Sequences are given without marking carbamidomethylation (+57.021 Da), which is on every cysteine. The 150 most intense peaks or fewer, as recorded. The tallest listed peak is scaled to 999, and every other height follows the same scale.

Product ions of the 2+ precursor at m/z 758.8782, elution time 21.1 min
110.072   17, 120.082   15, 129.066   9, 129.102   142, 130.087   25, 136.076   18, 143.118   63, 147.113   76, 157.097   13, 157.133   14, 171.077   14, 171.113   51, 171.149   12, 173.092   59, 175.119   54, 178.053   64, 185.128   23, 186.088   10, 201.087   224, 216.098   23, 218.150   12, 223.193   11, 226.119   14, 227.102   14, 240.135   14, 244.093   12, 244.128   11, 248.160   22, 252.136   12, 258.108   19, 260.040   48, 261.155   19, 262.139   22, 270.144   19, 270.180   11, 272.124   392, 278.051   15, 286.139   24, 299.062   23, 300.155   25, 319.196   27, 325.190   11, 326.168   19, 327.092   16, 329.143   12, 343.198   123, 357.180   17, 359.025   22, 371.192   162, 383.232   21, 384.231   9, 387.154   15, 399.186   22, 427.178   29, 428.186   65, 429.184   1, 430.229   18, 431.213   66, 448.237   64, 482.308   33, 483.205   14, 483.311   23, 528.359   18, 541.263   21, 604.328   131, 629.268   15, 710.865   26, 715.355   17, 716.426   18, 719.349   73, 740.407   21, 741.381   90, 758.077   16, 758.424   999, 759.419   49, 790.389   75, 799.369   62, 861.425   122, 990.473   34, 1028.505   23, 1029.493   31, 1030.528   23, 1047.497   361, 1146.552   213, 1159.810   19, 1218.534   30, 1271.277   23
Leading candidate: AEAVVGEAADGVEATK (confidence 0.99)
Formula: C63H105N17O26
Monoisotopic mass: 1515.7417 Da
Explained intensity: 54%
Protein match: Microtubule-associated protein futsch isoform X1 (LOC409051, A0A7M7L2Y3)
Position in protein: 3756-3771
Precursor neutral mass: 1515.742 Da
Matched peaks: 129.102 y1-H2O, 130.087 y1-NH3, 143.118 AV-CO internal, 147.113 y1, 157.097 VG internal, 171.113 AV internal, 173.092 a2, 201.087 b2, 244.093 ADG internal, 244.128 a3, 248.160 y2, 258.108 GEA internal, 270.180 AVV internal, 272.124 b3, 286.139 VGE internal, 300.155 EAV internal, 319.196 y3, 329.143 GEAA internal, 343.198 a4, 371.192 b4, 430.229 y4-H2O, 431.213 y9^2+, 448.237 y4, 604.328 y6, 719.349 y7, 790.389 y8, 861.425 y9, 990.473 y10, 1029.493 y11-H2O, 1047.497 y11, 1146.552 y12

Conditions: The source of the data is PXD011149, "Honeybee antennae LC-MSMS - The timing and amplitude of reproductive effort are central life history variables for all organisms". The biological source of the sample is Apis mellifera. Cleavage enzyme: trypsin. The peptides were measured on Q Exactive.